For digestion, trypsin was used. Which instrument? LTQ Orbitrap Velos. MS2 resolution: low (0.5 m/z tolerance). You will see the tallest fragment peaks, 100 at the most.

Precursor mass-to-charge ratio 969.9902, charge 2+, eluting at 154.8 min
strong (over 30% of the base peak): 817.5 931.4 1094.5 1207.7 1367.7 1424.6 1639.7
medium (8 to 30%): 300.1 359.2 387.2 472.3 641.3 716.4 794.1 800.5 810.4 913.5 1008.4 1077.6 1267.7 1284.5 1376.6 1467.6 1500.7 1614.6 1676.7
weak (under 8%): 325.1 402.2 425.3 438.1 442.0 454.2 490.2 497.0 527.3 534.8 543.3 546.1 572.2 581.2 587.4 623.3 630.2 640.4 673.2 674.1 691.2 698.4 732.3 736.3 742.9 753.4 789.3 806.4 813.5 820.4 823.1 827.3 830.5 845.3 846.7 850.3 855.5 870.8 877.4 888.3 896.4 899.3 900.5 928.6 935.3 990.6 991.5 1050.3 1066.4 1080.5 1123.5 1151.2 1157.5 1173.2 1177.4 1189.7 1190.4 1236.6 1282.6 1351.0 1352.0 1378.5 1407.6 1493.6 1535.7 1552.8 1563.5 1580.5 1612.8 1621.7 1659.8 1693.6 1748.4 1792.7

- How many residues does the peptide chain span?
  A total of 16 residues.

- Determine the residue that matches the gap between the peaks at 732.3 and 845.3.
  Between the peaks lies a gap of 113.0, matching leucine or isoleucine (L/I), for which the residue mass is 113.1.

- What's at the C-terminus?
  K, lysine.

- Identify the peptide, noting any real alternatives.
  IWSQGC[+57.0215]LYNTEDLIVK
Match probability: 0.99

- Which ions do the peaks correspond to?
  [(1094.5, "y9"), (931.4, "y8"), (1424.6, "y12"), (1367.7, "y11"), (1207.7, "y10"), (1639.7, "y14"), (817.5, "y7"), (716.4, "y6"), (472.3, "y4"), (913.5, "y8-18 or y15^2+"), (1008.4, "b8"), (300.1, "b2"), (387.2, "b3"), (1077.6, "y9-17"), (1467.6, "b12"), (1676.7, "b14-17"), (359.2, "a3 or y3"), (800.5, "y7-17"), (587.4, "y5"), (1552.8, "y13"), (732.3, "b6"), (572.2, "b5"), (1535.7, "y13-17"), (820.4, "y14^2+"), (827.3, "b7-18"), (698.4, "y6-18"), (1621.7, "y14-18"), (845.3, "b7"), (1407.6, "y12-17"), (1189.7, "y10-18"), (1792.7, "b15"), (454.2, "y4-18")]